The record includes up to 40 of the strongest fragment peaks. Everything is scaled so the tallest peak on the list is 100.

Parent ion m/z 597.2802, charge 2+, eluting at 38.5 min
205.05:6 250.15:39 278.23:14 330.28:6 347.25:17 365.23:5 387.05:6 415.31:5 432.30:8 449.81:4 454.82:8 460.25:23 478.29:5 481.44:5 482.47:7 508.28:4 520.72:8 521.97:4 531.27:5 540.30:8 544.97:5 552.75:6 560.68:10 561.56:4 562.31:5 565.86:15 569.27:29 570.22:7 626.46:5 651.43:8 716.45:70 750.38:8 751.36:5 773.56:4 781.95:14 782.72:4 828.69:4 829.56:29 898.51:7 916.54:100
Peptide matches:
* (cam)-GYSIFSYATK | moderate, 70%
Peak assignments: y4 at 482.47 | y5 at 569.27 | y6 at 716.45 | y7 at 829.56 | y7++ at 415.31 | y8 at 916.54 | b2 at 278.23 | b3 at 365.23 | b4 at 478.29 | y8-H2O at 898.51 | b3-H2O at 347.25 | b4-H2O at 460.25 | a2 at 250.15 | y5 M+1 at 570.22

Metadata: The analysed material came from Homo sapiens. Sample details: material: cerebrospinal fluid; clinical group: pneumococcal meningitis; time: hospital admission, before antibiotics. Proteolysis was carried out with trypsin. Recorded with CID fragmentation (instrument: LTQ Orbitrap). Expect fragment mass errors of up to 0.5 m/z.